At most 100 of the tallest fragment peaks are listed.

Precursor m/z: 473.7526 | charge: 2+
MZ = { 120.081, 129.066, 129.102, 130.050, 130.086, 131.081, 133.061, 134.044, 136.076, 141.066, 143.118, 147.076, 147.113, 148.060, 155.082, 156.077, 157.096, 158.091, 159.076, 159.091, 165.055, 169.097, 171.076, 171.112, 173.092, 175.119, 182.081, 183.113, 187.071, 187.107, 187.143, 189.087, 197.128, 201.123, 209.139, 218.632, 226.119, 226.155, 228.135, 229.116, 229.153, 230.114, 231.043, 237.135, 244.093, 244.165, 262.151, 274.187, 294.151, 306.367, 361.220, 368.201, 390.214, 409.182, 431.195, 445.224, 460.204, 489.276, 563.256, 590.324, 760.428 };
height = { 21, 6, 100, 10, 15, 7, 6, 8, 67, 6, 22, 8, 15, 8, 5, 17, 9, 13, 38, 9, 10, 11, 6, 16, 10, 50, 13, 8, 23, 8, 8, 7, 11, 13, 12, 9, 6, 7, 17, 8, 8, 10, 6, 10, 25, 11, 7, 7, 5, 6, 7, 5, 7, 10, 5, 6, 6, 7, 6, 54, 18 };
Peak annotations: {"175.119": "y1", "262.151": "y2", "361.220": "y3", "489.276": "y4", "590.324": "y5", "760.428": "y7", "187.071": "b2", "244.093": "b3", "158.091": "y1-NH3", "159.076": "a2"}
Peptide matches: {"DAGITQVSR": 0.99}
PTMs: none
Neutral mass: 945.491 Da

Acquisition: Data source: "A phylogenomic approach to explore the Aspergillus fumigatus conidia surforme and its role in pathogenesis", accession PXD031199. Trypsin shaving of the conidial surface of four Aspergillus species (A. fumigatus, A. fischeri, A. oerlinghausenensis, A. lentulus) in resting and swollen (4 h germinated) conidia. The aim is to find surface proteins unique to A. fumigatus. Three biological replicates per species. Sample details: material: conidial surface peptides (trypsin shaving); medium: potato dextrose agar. Proteins were digested with trypsin. Mass spectrometer: Q Exactive HF.